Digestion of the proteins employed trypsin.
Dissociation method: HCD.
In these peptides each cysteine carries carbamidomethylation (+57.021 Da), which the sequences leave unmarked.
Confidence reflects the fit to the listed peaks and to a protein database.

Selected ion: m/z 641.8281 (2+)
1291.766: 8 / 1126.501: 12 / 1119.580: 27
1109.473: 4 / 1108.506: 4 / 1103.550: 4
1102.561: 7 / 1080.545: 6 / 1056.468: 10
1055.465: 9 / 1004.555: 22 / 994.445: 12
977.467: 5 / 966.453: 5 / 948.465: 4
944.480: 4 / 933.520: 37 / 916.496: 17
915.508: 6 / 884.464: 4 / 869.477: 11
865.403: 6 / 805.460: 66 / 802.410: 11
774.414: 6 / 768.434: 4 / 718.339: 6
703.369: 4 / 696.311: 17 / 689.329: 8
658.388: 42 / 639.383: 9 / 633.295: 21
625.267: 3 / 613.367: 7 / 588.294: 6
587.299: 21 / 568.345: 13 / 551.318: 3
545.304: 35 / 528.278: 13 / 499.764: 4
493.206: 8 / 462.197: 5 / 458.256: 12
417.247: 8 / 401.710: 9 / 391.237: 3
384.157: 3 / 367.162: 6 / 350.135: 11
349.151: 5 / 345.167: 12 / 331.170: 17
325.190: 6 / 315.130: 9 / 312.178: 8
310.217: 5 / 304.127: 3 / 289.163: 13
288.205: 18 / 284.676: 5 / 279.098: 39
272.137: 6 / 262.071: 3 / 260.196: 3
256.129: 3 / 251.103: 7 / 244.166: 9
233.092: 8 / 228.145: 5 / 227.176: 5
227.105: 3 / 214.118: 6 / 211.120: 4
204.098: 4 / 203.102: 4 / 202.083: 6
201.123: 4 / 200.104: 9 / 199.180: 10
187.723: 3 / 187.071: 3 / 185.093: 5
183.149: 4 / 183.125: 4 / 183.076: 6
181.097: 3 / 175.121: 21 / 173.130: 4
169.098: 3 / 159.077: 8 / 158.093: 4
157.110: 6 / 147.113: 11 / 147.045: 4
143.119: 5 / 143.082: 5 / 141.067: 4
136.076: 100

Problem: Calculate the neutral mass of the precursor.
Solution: The value is 1281.642 Da, the product of (m/z − 1.00728) and 2.

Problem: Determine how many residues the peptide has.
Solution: Residues: 10.

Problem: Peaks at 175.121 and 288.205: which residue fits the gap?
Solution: Gap: 113.084 | Match: leucine or isoleucine (L/I) | Residue mass: 113.084

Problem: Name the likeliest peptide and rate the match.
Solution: YN(deam)AQFIQEIR (confidence 99%)

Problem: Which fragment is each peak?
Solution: immonium Y = 136.076, y6 = 805.460, y5 = 658.388, b2 = 279.098, y7 = 933.520, y4 = 545.304, y9 = 1119.580, y8 = 1004.555, y1 = 175.121, y2 = 288.205, y7-NH3 = 916.496, y4-NH3 = 528.278, y7-H2O(2+) = 458.256, b3 = 350.135, N(deam)AQ internal = 315.130, AQ internal = 200.104, N(deam)A-CO internal = 159.077, y3 = 417.247, y9-NH3 = 1102.561, a2 = 251.103, y7-H2O = 915.508, y1-H2O = 157.110, N(deam)AQF internal = 462.197, y1-NH3 = 158.093, N(deam)A internal = 187.071, b5 = 625.267, b2-NH3 = 262.071

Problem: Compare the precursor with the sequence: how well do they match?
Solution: Against the calculated m/z of 641.8250, the error is +4.9 ppm.

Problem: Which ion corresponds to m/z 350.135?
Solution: Assignment for m/z 350.135: b3, i.e. the first 3 residues (YNA), charge 1+.

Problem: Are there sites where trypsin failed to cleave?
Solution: The peptide contains none.

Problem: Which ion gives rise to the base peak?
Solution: It is immonium Y at m/z 136.076: the immonium ion of tyrosine.